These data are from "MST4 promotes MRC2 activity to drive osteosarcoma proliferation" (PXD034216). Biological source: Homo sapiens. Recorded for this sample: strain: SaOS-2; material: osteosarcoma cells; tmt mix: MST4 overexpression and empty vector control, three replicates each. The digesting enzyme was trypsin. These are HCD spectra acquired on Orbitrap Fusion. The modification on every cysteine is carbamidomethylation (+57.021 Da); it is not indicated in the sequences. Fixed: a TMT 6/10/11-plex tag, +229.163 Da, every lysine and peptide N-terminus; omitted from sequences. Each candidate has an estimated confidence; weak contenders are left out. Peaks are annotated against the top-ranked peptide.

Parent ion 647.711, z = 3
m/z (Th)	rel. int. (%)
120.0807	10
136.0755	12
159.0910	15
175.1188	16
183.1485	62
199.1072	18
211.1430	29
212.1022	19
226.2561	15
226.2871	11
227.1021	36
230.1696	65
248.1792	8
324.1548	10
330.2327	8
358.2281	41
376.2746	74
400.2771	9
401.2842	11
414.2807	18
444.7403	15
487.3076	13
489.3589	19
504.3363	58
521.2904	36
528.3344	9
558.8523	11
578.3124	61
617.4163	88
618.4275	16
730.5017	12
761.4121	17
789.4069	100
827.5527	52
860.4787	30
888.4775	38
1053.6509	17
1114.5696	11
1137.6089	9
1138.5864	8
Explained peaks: {"136.0755": "Y immonium", "183.1485": "internal PI-CO", "199.1072": "internal PE-CO", "211.1430": "internal PI", "212.1022": "internal PN", "227.1021": "internal PE", "230.1696": "intact tag", "324.1548": "internal PEP", "330.2327": "a1", "358.2281": "b1", "376.2746": "y1", "414.2807": "y5++", "487.3076": "y2-NH3", "504.3363": "y2", "521.2904": "b2", "578.3124": "b3", "617.4163": "y3", "730.5017": "y4", "761.4121": "a5", "789.4069": "b5", "827.5527": "y5", "860.4787": "a6", "888.4775": "b6", "1053.6509": "y7", "1114.5696": "b8"}
ID: QYGPNVPEPILQK
Conf.: 99%
Other candidates: nothing close
Calculated monoisotopic mass: 1940.1137 Da | Matched intensity: 84% | Bond coverage: 10 of 12 | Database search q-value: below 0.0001 | Protein: von Willebrand factor A domain-containing protein 8 (VWA8, A3KMH1) | Residues: 942-954 | Taxon: Homo sapiens | Observed mass: 1940.111 Da